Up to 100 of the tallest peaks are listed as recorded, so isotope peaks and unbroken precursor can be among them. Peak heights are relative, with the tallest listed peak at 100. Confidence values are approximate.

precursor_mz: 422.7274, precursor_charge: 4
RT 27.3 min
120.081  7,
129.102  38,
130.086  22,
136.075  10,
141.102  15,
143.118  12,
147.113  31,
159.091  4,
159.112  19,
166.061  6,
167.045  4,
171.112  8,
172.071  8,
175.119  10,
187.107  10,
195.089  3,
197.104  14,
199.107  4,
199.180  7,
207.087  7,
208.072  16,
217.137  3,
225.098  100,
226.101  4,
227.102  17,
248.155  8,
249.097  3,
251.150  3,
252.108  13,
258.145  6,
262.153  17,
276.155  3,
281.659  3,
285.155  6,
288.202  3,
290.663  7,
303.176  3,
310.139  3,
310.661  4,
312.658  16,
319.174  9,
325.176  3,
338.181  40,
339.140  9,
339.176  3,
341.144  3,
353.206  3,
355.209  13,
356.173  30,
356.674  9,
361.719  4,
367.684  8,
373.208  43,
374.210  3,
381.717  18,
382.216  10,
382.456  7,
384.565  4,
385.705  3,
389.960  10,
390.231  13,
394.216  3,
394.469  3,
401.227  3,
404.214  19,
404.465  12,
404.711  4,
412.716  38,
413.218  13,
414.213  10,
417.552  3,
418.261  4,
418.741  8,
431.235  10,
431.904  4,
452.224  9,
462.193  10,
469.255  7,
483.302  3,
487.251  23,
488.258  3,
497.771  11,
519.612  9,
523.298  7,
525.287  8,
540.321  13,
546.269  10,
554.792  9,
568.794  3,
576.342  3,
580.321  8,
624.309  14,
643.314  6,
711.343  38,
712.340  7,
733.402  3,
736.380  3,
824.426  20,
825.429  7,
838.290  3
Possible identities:
1. SHIK(gg)NGLLSHNPEK, high, 99%
Modified residues: a diglycine remnant of ubiquitin on K4; Calculated mass: 1686.8802 Da; Precursor error: +0.2 ppm; Share of listed intensity explained: 63%; Bond coverage: 12 of 13; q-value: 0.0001; Source protein: 55 kDa erythrocyte membrane protein (Mpp1, P70290); Protein's organism: Mus musculus; Precursor neutral mass: 1686.880 Da
Fragment matches: 129.102 y1-H2O+, 130.086 y1-NH3+, 143.118 internal GL-CO, 147.113 y1+, 171.112 internal GL, 172.071 internal NG, 187.107 y3++, 197.104 a2+, 199.107 internal PE-CO, 207.087 b2-H2O+, 225.098 b2+, 226.101 b2+ isotope, 227.102 internal PE, 251.150 internal HI, 252.108 internal HN, 258.145 y2-H2O+, 276.155 y2+, 281.659 b4-H2O++, 285.155 internal NGL, 290.663 b4++, 312.658 y5++, 338.181 b3+, 339.140 internal SHN, 341.144 internal NPE, 356.173 y6++, 356.674 y6++ isotope, 367.684 b6-NH3++, 373.208 y3+, 374.210 y3+ isotope, 412.716 y7++, 413.218 y7++ isotope, 452.224 internal LSHN, 469.255 y8++, 487.251 y4+, 488.258 y4+ isotope, 497.771 y9++, 554.792 y10++, 580.321 b4+, 624.309 y5+, 711.343 y6+, 712.340 y6+ isotope, 824.426 y7+, 825.429 y7+ isotope

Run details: Sample: Mus musculus. Conditions of this sample: material: macrophages; treatment: lipopolysaccharide; extract: K-ε-GG ubiquitin remnant peptide enrichment. Proteins were proteolysed with trypsin. Setup: Q Exactive, HCD.